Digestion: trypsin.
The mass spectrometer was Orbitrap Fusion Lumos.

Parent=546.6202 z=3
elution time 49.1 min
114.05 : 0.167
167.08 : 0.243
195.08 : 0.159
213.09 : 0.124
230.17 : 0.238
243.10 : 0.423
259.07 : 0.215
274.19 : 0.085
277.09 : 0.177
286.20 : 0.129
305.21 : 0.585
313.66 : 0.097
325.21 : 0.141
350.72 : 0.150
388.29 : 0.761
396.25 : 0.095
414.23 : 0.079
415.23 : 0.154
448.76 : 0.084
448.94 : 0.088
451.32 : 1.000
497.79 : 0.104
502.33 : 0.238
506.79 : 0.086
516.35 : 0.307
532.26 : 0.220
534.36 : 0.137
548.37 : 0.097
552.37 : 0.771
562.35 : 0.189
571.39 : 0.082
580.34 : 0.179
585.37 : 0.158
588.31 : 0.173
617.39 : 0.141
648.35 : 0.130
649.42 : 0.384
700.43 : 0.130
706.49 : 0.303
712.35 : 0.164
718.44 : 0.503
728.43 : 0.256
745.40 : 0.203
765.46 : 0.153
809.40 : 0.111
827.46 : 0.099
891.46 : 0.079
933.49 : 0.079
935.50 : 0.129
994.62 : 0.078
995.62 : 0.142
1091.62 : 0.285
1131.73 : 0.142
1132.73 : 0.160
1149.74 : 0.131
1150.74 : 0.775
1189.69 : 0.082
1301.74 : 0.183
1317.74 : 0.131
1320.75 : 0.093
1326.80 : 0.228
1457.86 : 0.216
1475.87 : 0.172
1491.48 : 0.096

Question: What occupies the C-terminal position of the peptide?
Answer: Lysine, K.

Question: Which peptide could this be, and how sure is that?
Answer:
* [+42.0106]-AEM[+15.9949]K[+304.2071]S[+79.9663]PTK[+304.2071]	0.99

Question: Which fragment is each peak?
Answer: 114.05: b1; 243.10: b2; 305.21: whole tag; 325.21: y3++; 451.32: y1; 534.36: y2-H2O; 552.37: y2; 649.42: y3; 718.44: y4-H3PO4; 891.46: b5-H3PO4; 1150.74: y5-H3PO4

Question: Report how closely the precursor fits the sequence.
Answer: The calculated m/z is 546.6204, so the error is -0.3 ppm.

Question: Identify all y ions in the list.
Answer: y1, y2 and y3.

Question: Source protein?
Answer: Myb-binding protein 1A (Mybbp1a, Q7TPV4), residues 2 to 9.

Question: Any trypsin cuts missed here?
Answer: It contains 1, located after K4.